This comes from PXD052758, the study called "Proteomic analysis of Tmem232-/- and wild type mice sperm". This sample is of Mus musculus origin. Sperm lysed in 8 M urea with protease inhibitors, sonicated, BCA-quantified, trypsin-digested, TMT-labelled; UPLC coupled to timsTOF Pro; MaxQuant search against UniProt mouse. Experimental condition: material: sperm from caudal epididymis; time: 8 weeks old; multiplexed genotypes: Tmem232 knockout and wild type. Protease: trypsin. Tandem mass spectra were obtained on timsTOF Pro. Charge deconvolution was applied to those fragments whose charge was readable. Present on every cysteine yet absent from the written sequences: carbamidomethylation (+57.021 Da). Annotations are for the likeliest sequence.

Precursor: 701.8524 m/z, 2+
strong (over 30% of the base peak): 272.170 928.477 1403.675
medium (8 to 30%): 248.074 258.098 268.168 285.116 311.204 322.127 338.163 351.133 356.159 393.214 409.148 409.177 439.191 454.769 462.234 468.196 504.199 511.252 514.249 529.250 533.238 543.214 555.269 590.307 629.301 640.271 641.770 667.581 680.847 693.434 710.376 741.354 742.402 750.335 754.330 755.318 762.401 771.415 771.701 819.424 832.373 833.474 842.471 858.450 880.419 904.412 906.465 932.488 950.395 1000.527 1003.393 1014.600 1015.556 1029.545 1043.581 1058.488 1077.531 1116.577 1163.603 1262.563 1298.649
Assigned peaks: y2 at 272.170, b5-H2O at 356.159, y6 at 742.402, y7 at 928.477, y8 at 1029.545, y9 at 1116.577
Plausible peptides:
* GSAASTWELLDPR: probable
Modified residues: none
Formula: C61H95N17O21
Bond coverage: 5 of 12
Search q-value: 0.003
Organism: Mus musculus
Order taken from the database: G1-A4, E8-D11, P12-R13